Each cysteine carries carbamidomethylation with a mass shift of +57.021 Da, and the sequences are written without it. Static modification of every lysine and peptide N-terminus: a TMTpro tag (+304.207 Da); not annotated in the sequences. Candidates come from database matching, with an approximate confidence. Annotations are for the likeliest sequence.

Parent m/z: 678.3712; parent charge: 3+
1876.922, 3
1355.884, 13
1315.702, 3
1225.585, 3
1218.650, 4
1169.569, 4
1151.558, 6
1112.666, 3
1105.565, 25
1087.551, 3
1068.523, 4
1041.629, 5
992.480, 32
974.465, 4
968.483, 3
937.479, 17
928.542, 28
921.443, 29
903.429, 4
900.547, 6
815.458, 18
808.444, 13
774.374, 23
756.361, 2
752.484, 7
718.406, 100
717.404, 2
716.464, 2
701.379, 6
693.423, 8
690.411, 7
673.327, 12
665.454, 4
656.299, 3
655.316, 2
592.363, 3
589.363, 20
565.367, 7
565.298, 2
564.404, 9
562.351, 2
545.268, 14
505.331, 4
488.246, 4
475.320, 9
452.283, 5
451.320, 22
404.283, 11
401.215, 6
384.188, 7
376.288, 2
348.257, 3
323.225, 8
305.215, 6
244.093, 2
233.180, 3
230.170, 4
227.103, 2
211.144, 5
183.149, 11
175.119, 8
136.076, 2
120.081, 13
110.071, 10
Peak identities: 175.119 y1+ +R; 401.215 y3+ +PE; 488.246 y4+ +S; 545.268 y5+ +G; 673.327 y6+ +Q; 774.374 y7+ +T; 921.443 y8+ +F; 992.480 y9+ +A; 1105.565 y10+ +L; 1218.650 y11+ +I; 1315.702 y12+ +P; 404.283 b1+ +V; 475.320 b2+ +A; 589.363 b3+ +N; 718.406 b4+ +E; 815.458 b5+ +P; 928.542 b6+ +I; 1041.629 b7+ +L; 1112.666 b8+ +A; 384.188 y3-NH3+; 655.316 y6-H2O+; 656.299 y6-NH3+; 756.361 y7-H2O+; 903.429 y8-H2O+; 974.465 y9-H2O+; 1087.551 y10-H2O+; 701.379 b4-NH3+; 376.288 a1+; 690.411 a4+; 900.547 a6+; 183.149 int(PI-CO); 211.144 int(PI); 227.103 int(EP); 244.093 int(NE); 120.081 F immonium; 305.215 tag ion
Rank 1: VANEPILAFTQGSPER, almost certain, 99%
Modifications: only the fixed ones; Elemental formula: C84[13C]7H146N22[15N]2O28; Precursor error: +0.2 ppm; Bond coverage: 14 of 15; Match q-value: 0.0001; Residues whose order the peaks leave open: P14-E15
Probably mixed in: SISTDEMTLSTLK, 3+, precursor 678.72. Ions: 451.320 y1+; 505.331 b2+; 564.404 y2+; 592.363 b3+; 665.454 y3+; 752.484 y4+; 937.479 b6+; 1068.523 b7+; 1169.569 b8+

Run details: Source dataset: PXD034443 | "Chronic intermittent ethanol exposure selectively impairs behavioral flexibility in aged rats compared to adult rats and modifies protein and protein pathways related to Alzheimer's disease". The biological material was derived from Rattus norvegicus. Sample conditions: material: hippocampus; time: aged (70 weeks old at start); tmt mix: ethanol gavage and water gavage rats; fraction: 3. Proteins were proteolysed with trypsin. The experiment used Q Exactive HF as its mass spectrometer.